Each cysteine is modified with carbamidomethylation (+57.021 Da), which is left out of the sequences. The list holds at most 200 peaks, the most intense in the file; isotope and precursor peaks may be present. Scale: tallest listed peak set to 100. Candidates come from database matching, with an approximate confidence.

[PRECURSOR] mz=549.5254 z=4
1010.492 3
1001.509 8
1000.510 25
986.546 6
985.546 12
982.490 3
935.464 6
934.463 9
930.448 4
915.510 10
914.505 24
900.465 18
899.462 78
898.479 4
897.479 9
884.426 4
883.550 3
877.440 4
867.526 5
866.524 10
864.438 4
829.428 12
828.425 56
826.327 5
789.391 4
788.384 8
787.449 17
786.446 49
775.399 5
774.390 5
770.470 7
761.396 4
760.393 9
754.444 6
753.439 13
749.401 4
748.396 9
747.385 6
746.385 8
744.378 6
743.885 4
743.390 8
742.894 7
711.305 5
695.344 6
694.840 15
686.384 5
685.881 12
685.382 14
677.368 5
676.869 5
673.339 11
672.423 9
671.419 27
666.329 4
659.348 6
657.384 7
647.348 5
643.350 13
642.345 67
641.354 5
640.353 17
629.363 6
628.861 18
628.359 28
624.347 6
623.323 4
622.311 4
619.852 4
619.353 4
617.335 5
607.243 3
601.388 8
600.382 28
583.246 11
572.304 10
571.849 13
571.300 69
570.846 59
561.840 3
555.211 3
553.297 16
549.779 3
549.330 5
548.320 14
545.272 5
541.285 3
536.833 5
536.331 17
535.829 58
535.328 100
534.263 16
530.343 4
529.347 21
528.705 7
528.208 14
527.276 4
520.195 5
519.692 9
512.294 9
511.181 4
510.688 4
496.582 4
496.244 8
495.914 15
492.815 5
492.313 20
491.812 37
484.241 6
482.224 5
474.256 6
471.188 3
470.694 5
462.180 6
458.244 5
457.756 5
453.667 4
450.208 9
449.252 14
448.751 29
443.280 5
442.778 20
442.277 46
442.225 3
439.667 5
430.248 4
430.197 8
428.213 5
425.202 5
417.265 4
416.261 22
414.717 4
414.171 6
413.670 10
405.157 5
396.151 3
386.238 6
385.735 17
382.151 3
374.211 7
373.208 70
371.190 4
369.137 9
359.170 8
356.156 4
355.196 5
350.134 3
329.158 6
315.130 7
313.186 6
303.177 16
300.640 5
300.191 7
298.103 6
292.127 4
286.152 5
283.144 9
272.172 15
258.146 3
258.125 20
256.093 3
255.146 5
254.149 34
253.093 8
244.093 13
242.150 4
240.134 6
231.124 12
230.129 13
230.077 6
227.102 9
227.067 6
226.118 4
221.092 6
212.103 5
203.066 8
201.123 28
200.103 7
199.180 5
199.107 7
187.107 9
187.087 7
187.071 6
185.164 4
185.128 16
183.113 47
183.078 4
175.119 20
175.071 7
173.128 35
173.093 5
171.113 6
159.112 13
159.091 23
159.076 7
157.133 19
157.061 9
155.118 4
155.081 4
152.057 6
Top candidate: SDKHDQDNDASVLLQTRPR (99%)
Chemical formula: C89H147N31O34 | Intensity explained: 33% | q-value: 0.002 | Organism: Ruegeria pomeroyi | Peptide ends: one end was not made by the enzyme
Labelled peaks: 175.071 = a2 | 175.119 = y1 | 203.066 = b2 | 240.134 = int(ASV-H2O) | 255.146 = y2-NH3 | 258.146 = int(ASV) | 272.172 = y2 | 292.127 = b5^2 | 300.191 = int(SVL) | 356.156 = b6^2 | 385.735 = y6^2 | 386.238 = y6^2 iso1 | 413.670 = b7^2 | 414.171 = b7^2 iso1 | 442.277 = y7^2 | 442.778 = y7^2 iso1 | 443.280 = y7^2 iso2 | 450.208 = b4-H2O | 462.180 = b8-NH3^2 | 470.694 = b8^2 | 491.812 = y8^2 | 492.313 = y8^2 iso1 | 492.815 = y8^2 iso2 | 512.294 = y4-NH3 | 519.692 = b9-NH3^2 | 520.195 = b9-NH3^2 iso1 | 528.208 = b9^2 | 528.705 = b9^2 iso1 | 535.328 = y9^2 | 535.829 = y9^2 iso1 | 536.331 = y9^2 iso2 | 536.833 = y9^2 iso3 | 545.272 = parent-NH3^4 | 555.211 = b10-NH3^2 | 561.840 = y10-H2O^2 | 570.846 = y10^2 | 583.246 = b5 | 607.243 = b11^2 | 619.353 = y11-H2O^2 | 619.852 = y11-H2O^2 iso1 | 622.311 = y16^3 | 628.359 = y11^2 | 628.861 = y11^2 iso1 | 629.363 = y11^2 iso2 | 640.353 = y5-NH3 | 641.354 = y5-NH3 iso1 | 657.384 = y5 | 676.869 = y12-NH3^2 | 677.368 = y12-NH3^2 iso1 | 685.382 = y12^2 | 685.881 = y12^2 iso1 | 686.384 = y12^2 iso2 | 711.305 = b6 | 742.894 = y13^2 | 743.390 = y13^2 iso1 | 753.439 = y6-NH3 | 754.444 = y6-NH3 iso1 | 770.470 = y6 | 826.327 = b7 | 864.438 = y15^2 | 866.524 = y7-NH3 | 867.526 = y7-NH3 iso1 | 883.550 = y7

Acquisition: The study's record names Alteromonas macleodii and Ruegeria pomeroyi DSS-3. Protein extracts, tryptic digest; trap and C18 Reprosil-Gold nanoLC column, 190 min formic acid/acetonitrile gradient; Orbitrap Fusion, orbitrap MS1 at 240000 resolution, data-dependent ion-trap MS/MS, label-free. Conditions of this sample: strain: DSS-3; material: cells; medium: glucose + acetate. The peptides result from digestion with trypsin. The experiment used Orbitrap Fusion as its mass spectrometer.